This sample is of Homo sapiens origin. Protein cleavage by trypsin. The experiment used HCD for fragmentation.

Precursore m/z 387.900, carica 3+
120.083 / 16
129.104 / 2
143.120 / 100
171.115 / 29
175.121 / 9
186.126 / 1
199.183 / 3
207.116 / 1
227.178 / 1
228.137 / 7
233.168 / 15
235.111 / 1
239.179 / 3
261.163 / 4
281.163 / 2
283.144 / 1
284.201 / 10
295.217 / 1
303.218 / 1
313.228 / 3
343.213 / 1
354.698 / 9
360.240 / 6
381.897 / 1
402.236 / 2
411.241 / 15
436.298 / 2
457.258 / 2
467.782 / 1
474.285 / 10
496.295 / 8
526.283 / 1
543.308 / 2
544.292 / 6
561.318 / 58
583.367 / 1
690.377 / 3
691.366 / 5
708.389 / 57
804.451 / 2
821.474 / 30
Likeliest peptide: GLGILFSNGKR
ID confidence: 99%
Close rivals: none
Modified residues: none; Formula: C52H88N16O14; Calculated monoisotopic mass: 1160.6666 Da; Matched intensity: 97%; Cleavages seen: 9 of 10; Protein: Cytochrome P450 2C18 (CYP2C18, P33260); Order not shown by the fragments: G1-L2
Matched peaks: immonium F (120.083), a2 (143.120), b2 (171.115), y1 (175.121), internal GK (186.126), internal IL-CO (199.183), internal FS-CO (207.116), internal IL (227.178), b3 (228.137), internal LF-CO (233.168), internal FS (235.111), internal LF (261.163), y5(2+) (281.163), internal LGI (284.201), y2 (303.218), y3-NH3 (343.213), y6(2+) (354.698), y3 (360.240), prec-H2O(3+) (381.897), y7-H2O(2+) (402.236), y7(2+) (411.241), b5-H2O (436.298), y4-NH3 (457.258), y8(2+) (467.782), y4 (474.285), y9(2+) (496.295), y5-H2O (543.308), y5-NH3 (544.292), y5 (561.318), b6-H2O (583.367), y6-H2O (690.377), y6-NH3 (691.366), y6 (708.389), y7-NH3 (804.451), y7 (821.474)